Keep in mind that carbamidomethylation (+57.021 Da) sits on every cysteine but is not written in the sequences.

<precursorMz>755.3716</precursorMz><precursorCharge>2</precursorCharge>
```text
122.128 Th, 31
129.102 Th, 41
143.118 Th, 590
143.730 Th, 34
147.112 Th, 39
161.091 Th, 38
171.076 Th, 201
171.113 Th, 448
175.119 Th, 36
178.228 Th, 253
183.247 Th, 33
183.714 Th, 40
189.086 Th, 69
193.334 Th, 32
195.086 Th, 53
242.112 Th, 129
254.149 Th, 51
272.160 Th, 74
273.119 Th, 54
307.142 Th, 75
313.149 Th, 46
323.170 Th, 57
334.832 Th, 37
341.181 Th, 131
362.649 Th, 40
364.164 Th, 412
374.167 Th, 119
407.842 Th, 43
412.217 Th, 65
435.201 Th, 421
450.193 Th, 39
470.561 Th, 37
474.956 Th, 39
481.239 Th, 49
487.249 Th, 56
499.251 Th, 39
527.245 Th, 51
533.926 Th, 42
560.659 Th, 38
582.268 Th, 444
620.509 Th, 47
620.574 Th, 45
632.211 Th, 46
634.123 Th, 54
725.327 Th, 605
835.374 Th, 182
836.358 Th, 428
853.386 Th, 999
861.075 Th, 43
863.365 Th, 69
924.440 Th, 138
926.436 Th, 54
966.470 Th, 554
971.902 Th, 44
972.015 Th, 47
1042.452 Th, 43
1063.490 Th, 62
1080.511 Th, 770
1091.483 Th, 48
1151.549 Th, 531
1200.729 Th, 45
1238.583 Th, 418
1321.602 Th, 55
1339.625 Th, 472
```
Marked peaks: y1 +K (147.11); y2 +C (307.14); y3 +G (364.16); y4 +A (435.20); y5 +F (582.27); y6 +E(me) (725.33); y7 +Q (853.39); y8 +I (966.47); y9 +N (1080.51); y10 +A (1151.55); y11 +S (1238.58); y12 +T (1339.63); b2 +AV (171.11); b3 +T (272.16); y1-H2O (129.10); y7-H2O (835.37); y7-NH3 (836.36); y9-NH3 (1063.49); b3-H2O (254.15); b4-H2O (341.18); b5-H2O (412.22); b6-NH3 (527.25); a2 (143.12); TS-CO internal (161.09); TS-H2O internal (171.08); TS internal (189.09); SAN internal (273.12); TSAN internal (374.17); NIQE(me) internal (499.25)
Best candidate: AVTSANIQE(me)FAGCK, probability 90%
Modified residues: methylation on E9
Molecular formula: C64H104N18O22S
Calculated monoisotopic mass: 1508.7293 Da
Precursor mass error: -0.5 ppm
Bonds covered: 12 of 13
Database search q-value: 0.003
Source protein: Receptor tyrosine-protein kinase erbB-2 (ERBB2, P04626)
Position in protein: 355-368
Taxon: Homo sapiens
Order taken from the database: A1-V2

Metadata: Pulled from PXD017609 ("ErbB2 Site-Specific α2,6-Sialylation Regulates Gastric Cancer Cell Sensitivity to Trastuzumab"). Species of origin: Homo sapiens. Sample details: material: ErbB2 immunoprecipitate, gel band. The digestion used trypsin. Measured on Orbitrap Fusion (HCD).